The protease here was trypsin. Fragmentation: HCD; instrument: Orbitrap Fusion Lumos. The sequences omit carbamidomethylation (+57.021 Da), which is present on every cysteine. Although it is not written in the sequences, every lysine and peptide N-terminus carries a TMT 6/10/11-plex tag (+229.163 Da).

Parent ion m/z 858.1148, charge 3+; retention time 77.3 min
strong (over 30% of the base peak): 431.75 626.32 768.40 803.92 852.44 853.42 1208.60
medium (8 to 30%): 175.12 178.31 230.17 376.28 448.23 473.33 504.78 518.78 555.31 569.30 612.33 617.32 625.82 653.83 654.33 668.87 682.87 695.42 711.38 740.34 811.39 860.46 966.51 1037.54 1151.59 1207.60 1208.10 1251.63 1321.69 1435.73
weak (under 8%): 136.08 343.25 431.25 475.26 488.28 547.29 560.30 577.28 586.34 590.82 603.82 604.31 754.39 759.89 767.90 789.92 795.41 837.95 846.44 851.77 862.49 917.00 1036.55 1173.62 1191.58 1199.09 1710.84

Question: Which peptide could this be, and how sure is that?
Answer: KCDSSTNIGNAILYECIR
How sure: near certain, 99%

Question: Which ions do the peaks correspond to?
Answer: 626.32 is b7++ | 1208.60 is y10 | 431.75 is b3++ | 803.92 is b11++ | 768.40 is b10++ | 853.42 is y6 | 852.44 is parent-NH3+++ | 682.87 is b8++ | 230.17 is intact tag | 711.38 is b9++ | 966.51 is y7 | 740.34 is y5 | 1037.54 is y8 | 569.30 is b6++ | 1151.59 is y9 | 860.46 is b12++ | 175.12 is y1 | 617.32 is b7-H2O++ | 1251.63 is b7 | 1321.69 is y11 | 448.23 is y3 | 518.78 is b5++ | 1435.73 is y12 | 1710.84 is y15 | 795.41 is b11-NH3++ | 475.26 is b4++ | 577.28 is y4 | 1036.55 is b5 | 917.00 is b13++ | 759.89 is b10-NH3++ | 862.49 is b3 | 560.30 is b6-H2O++ | 1191.58 is y10-NH3 | 136.08 is imm Y

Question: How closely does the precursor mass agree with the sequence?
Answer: theoretical_mz=858.1136; error=+1.4 ppm.